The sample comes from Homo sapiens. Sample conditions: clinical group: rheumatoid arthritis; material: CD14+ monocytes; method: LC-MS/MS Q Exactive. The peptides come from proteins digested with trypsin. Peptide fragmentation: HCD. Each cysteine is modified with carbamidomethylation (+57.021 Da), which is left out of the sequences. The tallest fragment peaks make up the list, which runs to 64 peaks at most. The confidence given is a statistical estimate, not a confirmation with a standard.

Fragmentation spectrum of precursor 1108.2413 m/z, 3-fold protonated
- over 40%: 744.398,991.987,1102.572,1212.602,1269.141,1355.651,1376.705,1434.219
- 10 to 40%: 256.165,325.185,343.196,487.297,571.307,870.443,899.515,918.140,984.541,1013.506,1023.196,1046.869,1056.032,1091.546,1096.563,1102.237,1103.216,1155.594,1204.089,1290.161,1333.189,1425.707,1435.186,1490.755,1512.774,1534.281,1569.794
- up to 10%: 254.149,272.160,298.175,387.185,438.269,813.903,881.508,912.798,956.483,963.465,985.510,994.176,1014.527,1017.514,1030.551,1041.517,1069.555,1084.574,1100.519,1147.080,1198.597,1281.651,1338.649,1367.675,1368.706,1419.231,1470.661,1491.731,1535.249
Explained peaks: internal LAS-H2O (254.149); b3 (256.165); internal LAS (272.160); b4-H2O (325.185); b4 (343.196); internal ASID (387.185); b5-H2O (438.269); y4 (487.297); b6 (571.307); y7 (744.398); y17^2 (870.443); b9-H2O (881.508); b9 (899.515); y18^2 (963.465); b18^2 (984.541); y19^2 (991.987); y10 (1013.506); y30^3 (1046.869); y20^2 (1056.032); y21^2 (1091.546); y11 (1100.519); prec-H2O^3 (1102.237); prec-NH3^3 (1102.572); y23-NH3^2 (1204.089); y23^2 (1212.602); y24^2 (1269.141); b25-NH3^2 (1281.651); b25^2 (1290.161); y25^2 (1333.189); y14 (1355.651); y26^2 (1376.705); y27-NH3^2 (1425.707); y27^2 (1434.219); y28^2 (1490.755); y29^2 (1534.281); y30^2 (1569.794)
Peptide call: ALASIDSKLNQAKGWLRDPSASPGDAGEQAIR (99%)
Modifications: none; Molecular formula: C142H232N44O48; Monoisotopic mass: 3321.7066 Da; Organism: Homo sapiens; Residues the ladder does not order: A1-L2, N10-Q11, L16-D18, P19-A21, P23-D25, A26-E28, Q29-R32